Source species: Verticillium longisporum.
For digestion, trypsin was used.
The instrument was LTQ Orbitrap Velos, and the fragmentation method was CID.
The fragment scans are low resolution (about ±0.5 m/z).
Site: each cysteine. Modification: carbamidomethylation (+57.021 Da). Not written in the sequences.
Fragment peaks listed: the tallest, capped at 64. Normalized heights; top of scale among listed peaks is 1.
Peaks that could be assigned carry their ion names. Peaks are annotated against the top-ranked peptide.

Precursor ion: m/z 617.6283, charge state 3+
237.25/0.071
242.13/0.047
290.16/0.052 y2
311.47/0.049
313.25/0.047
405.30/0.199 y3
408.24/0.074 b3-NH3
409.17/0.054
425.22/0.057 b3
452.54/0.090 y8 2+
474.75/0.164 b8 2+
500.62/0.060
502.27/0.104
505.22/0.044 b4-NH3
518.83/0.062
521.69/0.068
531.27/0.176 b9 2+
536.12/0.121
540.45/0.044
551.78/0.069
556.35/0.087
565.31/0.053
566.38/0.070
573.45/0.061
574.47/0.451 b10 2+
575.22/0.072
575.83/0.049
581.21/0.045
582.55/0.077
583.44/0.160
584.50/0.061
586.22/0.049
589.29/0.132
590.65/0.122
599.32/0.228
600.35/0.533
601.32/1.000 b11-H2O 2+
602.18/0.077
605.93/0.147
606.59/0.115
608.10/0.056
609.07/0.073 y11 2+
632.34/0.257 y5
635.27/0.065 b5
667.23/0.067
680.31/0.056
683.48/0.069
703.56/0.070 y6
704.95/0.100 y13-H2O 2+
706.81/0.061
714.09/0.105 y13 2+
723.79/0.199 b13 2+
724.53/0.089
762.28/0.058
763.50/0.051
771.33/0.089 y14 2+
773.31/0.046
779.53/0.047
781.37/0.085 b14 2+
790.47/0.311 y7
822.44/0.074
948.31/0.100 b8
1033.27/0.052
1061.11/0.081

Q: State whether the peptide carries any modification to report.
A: Yes - oxidation on M1.

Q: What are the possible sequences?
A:
* M[+15.9949]YNPLQQGLSANIDDR, probability 0.99

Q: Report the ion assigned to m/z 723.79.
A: The identity of the m/z 723.79 peak is b13 2+: the first 13 residues (MYNPLQQGLSANI), charge 2+.

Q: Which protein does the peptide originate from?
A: beta-glucosidase (BN1708_005852, A0A0G4MEI7), residues 219 to 234; number of other genes with the same peptide: 1.

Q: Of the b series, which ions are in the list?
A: b3, b5, b8, b9, b10, b13 and b14.